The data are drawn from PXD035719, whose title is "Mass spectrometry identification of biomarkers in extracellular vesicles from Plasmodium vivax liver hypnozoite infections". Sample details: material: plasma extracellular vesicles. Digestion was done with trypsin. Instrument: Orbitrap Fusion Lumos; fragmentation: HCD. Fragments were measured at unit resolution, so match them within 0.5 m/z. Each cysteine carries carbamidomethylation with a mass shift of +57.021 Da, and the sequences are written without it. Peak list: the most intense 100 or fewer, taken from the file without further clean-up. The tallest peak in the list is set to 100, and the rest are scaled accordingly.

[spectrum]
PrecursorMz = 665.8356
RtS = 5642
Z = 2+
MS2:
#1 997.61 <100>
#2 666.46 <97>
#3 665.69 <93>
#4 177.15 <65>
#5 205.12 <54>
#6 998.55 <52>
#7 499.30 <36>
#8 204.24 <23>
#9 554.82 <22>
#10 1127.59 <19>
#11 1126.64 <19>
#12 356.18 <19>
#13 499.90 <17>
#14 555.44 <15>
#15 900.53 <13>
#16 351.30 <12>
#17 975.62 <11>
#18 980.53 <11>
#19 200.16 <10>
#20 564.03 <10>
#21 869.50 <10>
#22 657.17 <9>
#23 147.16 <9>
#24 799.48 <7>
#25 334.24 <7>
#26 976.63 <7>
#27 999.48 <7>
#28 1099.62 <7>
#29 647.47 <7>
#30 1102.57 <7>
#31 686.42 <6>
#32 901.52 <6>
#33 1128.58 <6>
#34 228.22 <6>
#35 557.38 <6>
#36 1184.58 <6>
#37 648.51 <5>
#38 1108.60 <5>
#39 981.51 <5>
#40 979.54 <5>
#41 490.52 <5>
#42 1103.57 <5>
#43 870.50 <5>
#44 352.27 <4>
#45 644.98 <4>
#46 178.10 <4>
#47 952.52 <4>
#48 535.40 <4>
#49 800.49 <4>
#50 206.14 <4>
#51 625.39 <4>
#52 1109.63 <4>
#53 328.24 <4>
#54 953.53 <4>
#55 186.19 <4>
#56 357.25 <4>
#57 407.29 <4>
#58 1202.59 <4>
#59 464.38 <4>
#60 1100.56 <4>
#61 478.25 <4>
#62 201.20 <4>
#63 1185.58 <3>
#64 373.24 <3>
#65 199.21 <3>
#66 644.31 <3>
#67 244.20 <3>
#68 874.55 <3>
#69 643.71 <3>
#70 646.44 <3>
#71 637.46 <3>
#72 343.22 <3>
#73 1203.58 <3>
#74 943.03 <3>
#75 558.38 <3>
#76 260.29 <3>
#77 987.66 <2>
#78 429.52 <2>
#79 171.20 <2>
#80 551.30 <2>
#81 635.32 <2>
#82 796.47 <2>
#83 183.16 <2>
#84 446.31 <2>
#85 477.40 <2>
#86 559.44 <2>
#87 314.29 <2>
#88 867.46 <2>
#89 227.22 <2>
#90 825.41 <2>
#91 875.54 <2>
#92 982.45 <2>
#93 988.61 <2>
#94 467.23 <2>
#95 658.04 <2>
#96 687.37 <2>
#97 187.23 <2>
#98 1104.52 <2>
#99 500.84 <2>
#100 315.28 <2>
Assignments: 147.16 y1 +K, 204.24 y2 +G, 351.30 y3 +F, 464.38 y4 +L, 535.40 y5 +A, 686.42 y6 +E[+21.9819], 799.48 y7 +L, 900.53 y8 +T, 997.61 y9 +P, 499.30 y9++, 1126.64 y10 +E, 564.03 y10++, 205.12 b2 +GF, 796.47 b7, 867.46 b8 +A, 980.53 b9 +L, 1127.59 b10 +F, 1184.58 b11 +G, 186.19 y2-H2O, 446.31 y4-H2O, 979.54 y9-H2O, 1108.60 y10-H2O, 554.82 y10-H2O++, 177.15 a2, 952.52 a9, 1099.62 a10, 657.17 p-H2O++, 687.37 y6 isotope, 800.49 y7 isotope, 901.52 y8 isotope, 981.51 b9 isotope, 998.55 y9 isotope, 1128.58 b10 isotope, 1185.58 b11 isotope
Match: GFEPTLEALFGK with a sodium ion in place of a proton (+21.982 Da) (unlocalised) (good, 90%)
Neutral mass: 1329.657 Da